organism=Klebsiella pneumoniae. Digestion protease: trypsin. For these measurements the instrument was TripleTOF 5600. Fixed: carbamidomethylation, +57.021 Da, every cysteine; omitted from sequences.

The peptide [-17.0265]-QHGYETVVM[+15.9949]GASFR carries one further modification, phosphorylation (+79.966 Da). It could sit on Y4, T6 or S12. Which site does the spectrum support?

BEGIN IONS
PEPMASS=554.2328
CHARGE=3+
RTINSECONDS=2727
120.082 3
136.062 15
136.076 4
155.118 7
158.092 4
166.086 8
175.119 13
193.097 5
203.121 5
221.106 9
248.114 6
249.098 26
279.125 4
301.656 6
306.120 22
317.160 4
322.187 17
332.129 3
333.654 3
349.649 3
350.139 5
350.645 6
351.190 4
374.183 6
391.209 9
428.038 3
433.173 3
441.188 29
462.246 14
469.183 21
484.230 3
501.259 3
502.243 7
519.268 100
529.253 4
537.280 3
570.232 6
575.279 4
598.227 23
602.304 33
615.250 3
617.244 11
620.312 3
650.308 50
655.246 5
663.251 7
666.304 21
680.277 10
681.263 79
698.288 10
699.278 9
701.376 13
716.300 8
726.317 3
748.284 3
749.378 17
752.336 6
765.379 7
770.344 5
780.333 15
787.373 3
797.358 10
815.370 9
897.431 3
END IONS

S12 is the modified position, so the peptide reads [-17.0265]-QHGYETVVM[+15.9949]GAS[+79.9663]FR. b6 2+ at 350.139, y5 at 617.244 and b6 at 699.278 can be explained by S12 but not by T6. When tested against b4 at 469.183, b5 at 598.227 and y5 at 617.244, the placement at S12 holds and the placement at Y4 does not.

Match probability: 99%
Peak identities: 519.268 y5-H3PO4 | 681.263 b6-H2O | 441.188 a4 | 249.098 b2 | 598.227 b5 | 306.120 b3 | 469.183 b4 | 666.304 y6-H3PO4 | 322.187 y2 | 780.333 b7-H2O | 462.246 y4-H3PO4 | 175.119 y1 | 617.244 y5 | 698.288 y12-NH3 2+ | 221.106 a2 | 699.278 b6 | 391.209 y3-H3PO4 | 570.232 a5 | 350.139 b6 2+ | 158.092 y1-NH3 | 136.076 Y immonium | 333.654 y6-H3PO4 2+ | 120.082 F immonium